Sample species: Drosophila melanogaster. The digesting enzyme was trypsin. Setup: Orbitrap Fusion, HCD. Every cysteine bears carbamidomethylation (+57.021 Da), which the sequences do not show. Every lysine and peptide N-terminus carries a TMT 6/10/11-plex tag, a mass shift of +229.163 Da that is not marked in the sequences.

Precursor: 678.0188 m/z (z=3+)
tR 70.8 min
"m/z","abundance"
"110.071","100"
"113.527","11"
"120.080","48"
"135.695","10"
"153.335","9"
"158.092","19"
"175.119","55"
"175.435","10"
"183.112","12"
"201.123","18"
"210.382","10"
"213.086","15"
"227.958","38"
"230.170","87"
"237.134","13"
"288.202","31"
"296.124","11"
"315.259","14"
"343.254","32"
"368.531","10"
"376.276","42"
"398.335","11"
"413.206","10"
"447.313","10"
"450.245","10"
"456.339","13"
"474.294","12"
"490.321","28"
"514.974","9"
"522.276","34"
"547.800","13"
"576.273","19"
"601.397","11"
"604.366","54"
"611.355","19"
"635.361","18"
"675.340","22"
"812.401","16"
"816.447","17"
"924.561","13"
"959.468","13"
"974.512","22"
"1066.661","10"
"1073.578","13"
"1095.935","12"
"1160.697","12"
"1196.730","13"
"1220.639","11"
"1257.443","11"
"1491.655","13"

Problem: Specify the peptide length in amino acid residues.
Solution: 16 residues long.

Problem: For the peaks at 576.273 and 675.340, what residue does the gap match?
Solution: Difference 99.067, in line with valine (V) (residue mass 99.068).

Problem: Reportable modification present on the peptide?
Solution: None.

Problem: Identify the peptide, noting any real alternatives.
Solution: {"LFNPDTGVFHVQGTDR": "confident"}

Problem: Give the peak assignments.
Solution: 110.071 is imm H | 120.080 is imm F | 158.092 is y1-NH3 | 175.119 is y1 | 213.086 is PD internal | 230.170 is tag ion | 237.134 is HV internal | 315.259 is a1 | 343.254 is b1 | 490.321 is b2 | 576.273 is y5 | 604.366 is b3 | 675.340 is y6 | 812.401 is y7 | 816.447 is b5 | 959.468 is y8 | 974.512 is b7 | 1073.578 is b8 | 1220.639 is b9

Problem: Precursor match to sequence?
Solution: -1.5 ppm, based on a calculated m/z of 678.0198.